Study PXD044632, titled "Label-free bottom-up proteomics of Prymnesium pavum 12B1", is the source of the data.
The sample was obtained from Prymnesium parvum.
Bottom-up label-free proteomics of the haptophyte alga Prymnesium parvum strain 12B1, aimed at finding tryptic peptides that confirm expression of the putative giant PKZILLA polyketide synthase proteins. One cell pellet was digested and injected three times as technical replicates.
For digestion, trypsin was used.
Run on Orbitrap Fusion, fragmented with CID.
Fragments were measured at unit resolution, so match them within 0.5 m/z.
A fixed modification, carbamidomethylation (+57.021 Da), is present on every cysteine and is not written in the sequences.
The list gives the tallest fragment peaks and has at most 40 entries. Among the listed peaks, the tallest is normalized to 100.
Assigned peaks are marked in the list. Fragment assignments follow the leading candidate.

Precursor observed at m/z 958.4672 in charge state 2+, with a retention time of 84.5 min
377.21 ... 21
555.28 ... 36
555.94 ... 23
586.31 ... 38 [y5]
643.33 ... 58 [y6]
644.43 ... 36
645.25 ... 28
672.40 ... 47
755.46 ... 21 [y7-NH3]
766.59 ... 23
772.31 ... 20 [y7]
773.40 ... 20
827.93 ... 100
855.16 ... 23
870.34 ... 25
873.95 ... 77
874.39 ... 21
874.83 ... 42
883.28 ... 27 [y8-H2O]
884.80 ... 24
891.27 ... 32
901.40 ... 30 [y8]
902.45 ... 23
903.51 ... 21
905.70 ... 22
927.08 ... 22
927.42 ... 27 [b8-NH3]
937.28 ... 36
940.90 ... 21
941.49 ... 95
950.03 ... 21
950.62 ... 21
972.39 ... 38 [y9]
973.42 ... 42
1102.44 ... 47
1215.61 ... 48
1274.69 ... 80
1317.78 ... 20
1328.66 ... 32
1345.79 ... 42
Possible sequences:
* VYPTQLIEAEEGPDQAR (strong)
Formula: C83H130N22O30
Theoretical neutral mass: 1914.9323 Da
Explained intensity: 18%
Cleavages seen: 5 of 16
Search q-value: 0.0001
Observed mass: 1914.920 Da